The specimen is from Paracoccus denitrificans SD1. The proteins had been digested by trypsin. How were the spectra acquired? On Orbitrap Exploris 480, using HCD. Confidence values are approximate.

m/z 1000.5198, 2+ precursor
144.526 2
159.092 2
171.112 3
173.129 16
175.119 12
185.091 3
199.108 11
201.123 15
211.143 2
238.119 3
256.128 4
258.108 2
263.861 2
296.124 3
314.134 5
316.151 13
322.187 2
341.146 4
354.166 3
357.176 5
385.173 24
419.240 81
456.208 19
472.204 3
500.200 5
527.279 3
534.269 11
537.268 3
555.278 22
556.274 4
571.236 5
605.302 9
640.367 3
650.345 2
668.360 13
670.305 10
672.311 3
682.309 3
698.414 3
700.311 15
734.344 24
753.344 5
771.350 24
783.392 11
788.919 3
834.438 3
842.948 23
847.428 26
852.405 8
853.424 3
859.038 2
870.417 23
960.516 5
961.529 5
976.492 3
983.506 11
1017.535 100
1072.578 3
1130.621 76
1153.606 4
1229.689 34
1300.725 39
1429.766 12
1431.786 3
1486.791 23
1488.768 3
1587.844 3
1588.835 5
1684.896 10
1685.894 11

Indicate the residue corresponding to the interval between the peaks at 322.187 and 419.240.
The separation is 97.053, consistent with proline (P) at residue mass 97.053.

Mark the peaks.
y(1) +R at 175.119, y(2) +F at 322.187, y(3) +P at 419.240, y(4) +D at 534.269, y(5) +A at 605.302, y(6) +E at 734.344, y(7) +I at 847.428, y(8) +L at 960.516, y(9) +G at 1017.535, y(10) +L at 1130.621, y(11) +V at 1229.689, y(12) +A at 1300.725, y(13) +E at 1429.766, y(14) +G at 1486.791, y(15) +T at 1587.844, y(16) +P at 1684.896, y(16)++ at 842.948, b(2) +SL at 201.123, b(3) +D at 316.151, b(7) at 700.311, b(8) +A at 771.350, b(9) +V at 870.417, b(10) +L at 983.506, b(12) +GL at 1153.606, y(16)-NH3++ at 834.438, b(7)-H2O at 682.309, b(8)-H2O at 753.344, b(9)-H2O at 852.405, a(2) at 173.129, int AV at 171.112, int PT at 199.108, int PTG-H2O at 238.119, int PTG at 256.128, int GEA at 258.108, int DPT-H2O at 296.124, int DPT at 314.134, int GEAV at 357.176, int PTGE at 385.173, int PTGEA at 456.208, int PTGEAV at 555.278, y(15) 13C at 1588.835, y(16) 13C at 1685.894

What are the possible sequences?
SLDPTGEAVLGLIEADPFR - 0.99

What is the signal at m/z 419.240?
m/z 419.240 is due to y(3), that is, the last 3 residues (PFR), charge 1+.

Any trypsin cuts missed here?
No.

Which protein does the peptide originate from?
Uncharacterized protein (Pden_2217, A1B465), residues 299 to 317.